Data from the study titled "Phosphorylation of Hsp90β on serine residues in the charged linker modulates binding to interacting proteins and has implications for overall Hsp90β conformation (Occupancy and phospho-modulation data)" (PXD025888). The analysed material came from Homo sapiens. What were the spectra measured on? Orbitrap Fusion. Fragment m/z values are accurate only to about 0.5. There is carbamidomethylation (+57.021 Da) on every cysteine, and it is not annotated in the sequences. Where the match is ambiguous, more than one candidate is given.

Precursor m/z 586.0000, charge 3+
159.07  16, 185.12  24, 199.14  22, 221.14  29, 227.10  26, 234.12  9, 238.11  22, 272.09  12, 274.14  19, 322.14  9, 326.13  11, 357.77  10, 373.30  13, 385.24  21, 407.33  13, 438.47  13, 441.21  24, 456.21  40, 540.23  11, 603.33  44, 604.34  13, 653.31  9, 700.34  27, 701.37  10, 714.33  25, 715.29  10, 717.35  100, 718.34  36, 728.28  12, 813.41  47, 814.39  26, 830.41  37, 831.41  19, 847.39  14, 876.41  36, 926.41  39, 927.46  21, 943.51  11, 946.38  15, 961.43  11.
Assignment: K[Label:13C(6)15N(2)]HPEVDVLINFASLR[Label:13C(6)15N(4)] (prob. 0.99)
Mods: a heavy SILAC label on K1 and a heavy SILAC label on R15; Molecular formula: C67[13C]12H128N16[15N]6O22; Calculated mass: 1754.9798 Da; Precursor error: -0.9 ppm; Intensity explained: 67%; Protein match: ATP-citrate synthase (ACLY, P53396); Residues: 562-576; Species: Homo sapiens; Observed mass: 1754.978 Da
Fragment matches: y1 185.12 | b7+++ 272.09 | b2 274.14 | b6++ 357.77 | y3 385.24 | b7++ 407.33 | y4 456.21 | y5 603.33 | y5 M+1 604.34 | y6-NH3 700.34 | y6-NH3 M+1 701.37 | b6 714.33 | b6 M+1 715.29 | y6 717.35 | y6 M+1 718.34 | b7 813.41 | b7 M+1 814.39 | y7 830.41 | y7 M+1 831.41 | b8 926.41 | b8 M+1 927.46 | y8 943.51